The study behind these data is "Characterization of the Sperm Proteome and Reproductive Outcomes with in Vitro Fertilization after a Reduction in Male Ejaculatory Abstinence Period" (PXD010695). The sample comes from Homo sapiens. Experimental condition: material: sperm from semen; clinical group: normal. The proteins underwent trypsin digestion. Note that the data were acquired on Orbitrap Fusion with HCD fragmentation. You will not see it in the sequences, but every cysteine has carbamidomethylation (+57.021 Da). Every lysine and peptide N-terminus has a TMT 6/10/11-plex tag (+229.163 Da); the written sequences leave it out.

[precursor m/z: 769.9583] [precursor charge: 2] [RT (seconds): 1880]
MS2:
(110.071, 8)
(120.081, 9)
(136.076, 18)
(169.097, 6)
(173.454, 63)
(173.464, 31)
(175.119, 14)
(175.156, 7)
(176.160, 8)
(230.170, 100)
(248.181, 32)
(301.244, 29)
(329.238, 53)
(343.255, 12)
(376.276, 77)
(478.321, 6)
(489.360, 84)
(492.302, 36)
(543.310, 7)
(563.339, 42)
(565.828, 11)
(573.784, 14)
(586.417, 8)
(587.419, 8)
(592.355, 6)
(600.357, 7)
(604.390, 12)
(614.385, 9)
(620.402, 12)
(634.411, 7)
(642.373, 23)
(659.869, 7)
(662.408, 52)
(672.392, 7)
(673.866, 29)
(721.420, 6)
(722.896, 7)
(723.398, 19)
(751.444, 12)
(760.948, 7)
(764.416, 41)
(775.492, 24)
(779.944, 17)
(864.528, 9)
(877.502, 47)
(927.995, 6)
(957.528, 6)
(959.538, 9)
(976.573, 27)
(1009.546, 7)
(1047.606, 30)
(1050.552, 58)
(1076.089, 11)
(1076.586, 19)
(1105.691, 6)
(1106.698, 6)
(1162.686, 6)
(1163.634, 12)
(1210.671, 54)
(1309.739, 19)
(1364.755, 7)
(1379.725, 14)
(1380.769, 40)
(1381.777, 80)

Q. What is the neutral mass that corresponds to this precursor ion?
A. By the relation M = (m/z − 1.00728) × 2, M is 1537.902 Da.

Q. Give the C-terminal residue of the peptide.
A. It is lysine (K).

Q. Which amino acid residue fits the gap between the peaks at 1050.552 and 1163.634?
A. Between the peaks lies a gap of 113.082, matching leucine or isoleucine (L/I), for which the residue mass is 113.084.

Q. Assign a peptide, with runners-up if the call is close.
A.
1) VYAVICDLK | 99%

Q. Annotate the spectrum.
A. {"376.276": "y1+", "489.360": "y2+", "604.390": "y3+", "764.416": "y4+", "877.502": "y5+", "976.573": "y6+", "1047.606": "y7+", "1210.671": "y8+", "329.238": "b1+", "492.302": "b2+", "563.339": "b3+", "662.408": "b4+", "775.492": "b5+", "1050.552": "b7+", "1163.634": "b8+", "959.538": "y6-NH3+", "301.244": "a1+", "634.411": "a4+", "760.948": "parent-H2O++", "136.076": "immonium Y", "230.170": "intact tag"}

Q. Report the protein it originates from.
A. E3 ubiquitin-protein ligase UBR1 (UBR1, Q8IWV7), residues 472 to 480.

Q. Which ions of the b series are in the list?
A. b1, b2, b3, b4, b5, b7 and b8.

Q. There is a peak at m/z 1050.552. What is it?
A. The ion b7+ accounts for m/z 1050.552: the first 7 residues (VYAVICD), charge 1+.

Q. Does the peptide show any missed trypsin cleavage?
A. It has none.